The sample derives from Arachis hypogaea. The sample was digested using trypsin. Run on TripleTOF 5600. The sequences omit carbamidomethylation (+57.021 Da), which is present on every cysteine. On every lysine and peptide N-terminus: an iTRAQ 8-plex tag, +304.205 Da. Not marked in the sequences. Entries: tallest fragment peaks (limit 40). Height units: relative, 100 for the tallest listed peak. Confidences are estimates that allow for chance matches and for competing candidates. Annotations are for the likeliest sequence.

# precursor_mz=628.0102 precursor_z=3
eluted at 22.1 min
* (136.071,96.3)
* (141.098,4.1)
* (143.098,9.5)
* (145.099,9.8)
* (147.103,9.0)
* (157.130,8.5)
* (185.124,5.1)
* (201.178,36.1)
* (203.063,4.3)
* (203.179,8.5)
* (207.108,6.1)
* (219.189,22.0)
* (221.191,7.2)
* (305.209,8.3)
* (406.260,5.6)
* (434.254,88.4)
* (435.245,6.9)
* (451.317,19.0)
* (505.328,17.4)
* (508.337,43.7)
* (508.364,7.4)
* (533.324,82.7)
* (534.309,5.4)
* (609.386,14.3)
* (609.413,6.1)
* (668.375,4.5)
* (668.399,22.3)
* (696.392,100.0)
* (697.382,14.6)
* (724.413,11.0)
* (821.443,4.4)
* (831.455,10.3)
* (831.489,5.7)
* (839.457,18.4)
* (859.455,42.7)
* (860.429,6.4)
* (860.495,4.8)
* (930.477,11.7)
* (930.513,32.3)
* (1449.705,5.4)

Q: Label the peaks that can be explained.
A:
451.32,y1 +K
508.34,y2 +G
609.39,y3 +T
724.41,y4 +D
839.46,y5 +D
434.25,b1 +E
533.32,b2 +V
696.39,b3 +Y
859.46,b4 +Y
930.48,b5 +A
821.44,y5-H2O
406.26,a1
505.33,a2
668.40,a3
831.46,a4

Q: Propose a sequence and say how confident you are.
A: EVYYALDDTGK
Assignment confidence: very strong

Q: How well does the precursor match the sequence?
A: Taking 628.0066 as the calculated m/z, the error equals +5.7 ppm.

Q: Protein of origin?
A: Ketol-acid reductoisomerase, chloroplastic (Ahy_A08g039902, A0A445BXM8), residues 368 to 378.

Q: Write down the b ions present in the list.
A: b1, b2, b3, b4 and b5.

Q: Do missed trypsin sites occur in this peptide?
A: It has none.